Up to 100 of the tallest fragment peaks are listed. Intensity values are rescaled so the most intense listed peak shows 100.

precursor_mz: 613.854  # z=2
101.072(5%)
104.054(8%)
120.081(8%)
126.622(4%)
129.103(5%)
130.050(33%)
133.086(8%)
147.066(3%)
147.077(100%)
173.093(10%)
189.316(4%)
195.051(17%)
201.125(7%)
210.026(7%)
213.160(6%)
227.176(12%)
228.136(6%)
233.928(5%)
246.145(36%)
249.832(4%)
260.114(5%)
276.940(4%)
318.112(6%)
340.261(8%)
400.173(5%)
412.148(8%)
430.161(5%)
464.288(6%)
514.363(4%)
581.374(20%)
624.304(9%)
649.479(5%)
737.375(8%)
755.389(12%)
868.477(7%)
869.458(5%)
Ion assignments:
101.07: Q immonium
130.05: y1-17
147.08: y1
213.16: int(VL)
227.18: int(LL)
228.14: y2-18
246.15: y2
340.26: int(LLL)
412.15: b4-18
430.16: b4
624.30: b6-18
737.38: b7-18
755.39: b7
868.48: b8
Proposed peptide: EGDQVLLLIVQ
Reliability: 0.99
Also possible: none
Modified residues: none
Molecular formula: C55H95N13O18
Share of listed intensity explained: 63%
Backbone bonds with an ion: 5 of 10
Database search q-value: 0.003
Taxon: Marchantia polymorpha
Observed mass: 1225.693 Da

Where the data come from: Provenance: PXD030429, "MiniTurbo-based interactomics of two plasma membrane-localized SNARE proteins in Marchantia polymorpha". The sample is from Marchantia polymorpha. Digestion protease: trypsin. Instrument: Q Exactive, HCD.